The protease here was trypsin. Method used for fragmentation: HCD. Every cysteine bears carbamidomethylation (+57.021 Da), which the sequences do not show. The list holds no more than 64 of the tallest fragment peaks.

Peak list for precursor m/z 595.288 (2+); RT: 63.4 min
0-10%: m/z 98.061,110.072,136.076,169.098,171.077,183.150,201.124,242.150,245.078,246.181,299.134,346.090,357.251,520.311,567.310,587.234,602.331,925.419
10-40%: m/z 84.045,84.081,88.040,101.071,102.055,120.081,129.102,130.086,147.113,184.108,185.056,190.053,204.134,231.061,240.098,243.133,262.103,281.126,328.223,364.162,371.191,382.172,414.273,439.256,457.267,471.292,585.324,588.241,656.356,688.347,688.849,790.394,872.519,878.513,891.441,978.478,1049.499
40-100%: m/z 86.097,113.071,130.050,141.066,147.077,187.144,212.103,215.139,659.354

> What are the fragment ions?
147.113 -> y1, 204.134 -> y2, 414.273 -> y4, 471.292 -> y5, 602.331 -> y6, 659.354 -> y7, 790.394 -> y8, 891.441 -> y9, 978.478 -> y10, 141.066 -> b1, 212.103 -> b2, 299.134 -> b3, 588.241 -> b6, 129.102 -> y1-H2O, 130.086 -> y1-NH3, 281.126 -> b3-H2O, 382.172 -> b4-H2O, 113.071 -> a1, 184.108 -> a2, 84.081 -> imm K-NH3, 86.097 -> imm L/I

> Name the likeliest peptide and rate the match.
[Carbamyl]-PASTMGMGPLGK [99%]

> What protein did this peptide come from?
Treacle protein (TCOF1, Q13428), residues 508 to 519.